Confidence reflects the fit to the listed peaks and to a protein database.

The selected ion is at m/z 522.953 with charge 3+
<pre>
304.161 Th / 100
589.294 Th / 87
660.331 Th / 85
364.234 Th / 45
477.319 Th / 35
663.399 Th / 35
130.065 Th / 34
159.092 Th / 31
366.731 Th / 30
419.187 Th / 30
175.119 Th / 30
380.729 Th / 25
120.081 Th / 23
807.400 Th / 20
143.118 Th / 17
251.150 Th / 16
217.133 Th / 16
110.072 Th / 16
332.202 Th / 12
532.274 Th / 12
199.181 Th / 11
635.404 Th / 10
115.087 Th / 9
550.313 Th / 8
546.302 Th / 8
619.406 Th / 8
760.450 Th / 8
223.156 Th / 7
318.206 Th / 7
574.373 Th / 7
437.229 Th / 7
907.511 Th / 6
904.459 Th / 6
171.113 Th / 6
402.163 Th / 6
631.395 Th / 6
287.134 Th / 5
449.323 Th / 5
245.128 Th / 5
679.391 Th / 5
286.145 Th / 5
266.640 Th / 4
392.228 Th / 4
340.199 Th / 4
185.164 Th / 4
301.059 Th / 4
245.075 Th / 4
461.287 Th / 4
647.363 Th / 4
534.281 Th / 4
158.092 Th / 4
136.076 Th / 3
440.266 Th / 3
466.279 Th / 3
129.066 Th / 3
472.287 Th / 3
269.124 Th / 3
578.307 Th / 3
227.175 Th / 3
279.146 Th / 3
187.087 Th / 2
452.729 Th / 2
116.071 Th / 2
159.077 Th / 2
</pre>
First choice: IIHIWPFAGLDER, high, 99%
PTMs: none
Calculated mass: 1565.8354 Da
Bond coverage: 11 of 12
Species: Frankia alni
Order not shown by the fragments: none
Marked peaks: y2 (304.161) | y5 (589.294) | y6 (660.331) | b3 (364.234) | b4 (477.319) | b5 (663.399) | immonium W (159.092) | y3 (419.187) | y1 (175.119) | b6^2+ (380.729) | immonium F (120.081) | y7 (807.400) | GL-CO internal (143.118) | IH internal (251.150) | PF-CO internal (217.133) | immonium H (110.072) | b5^2+ (332.202) | y4 (532.274) | a2 (199.181) | a5 (635.404) | IHIW internal (550.313) | b6 (760.450) | IH-CO internal (223.156) | HIW internal (437.229) | b7 (907.511) | y8 (904.459) | GL internal (171.113) | y3-NH3 (402.163) | y2-NH3 (287.134) | a4 (449.323) | PF internal (245.128) | y5-H2O^2+ (286.145) | y4^2+ (266.640) | DE internal (245.075) | HIWP internal (534.281) | y1-NH3 (158.092) | AG internal (129.066) | b2 (227.175) | y8^2+ (452.729)

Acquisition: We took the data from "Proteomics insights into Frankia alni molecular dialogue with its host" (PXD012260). Species of origin: Frankia alni ACN14a. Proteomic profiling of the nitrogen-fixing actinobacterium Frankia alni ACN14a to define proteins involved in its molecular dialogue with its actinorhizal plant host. Sample details: strain: ACN14a. Enzyme used for proteolysis: trypsin. Tandem mass spectra were obtained on Q Exactive.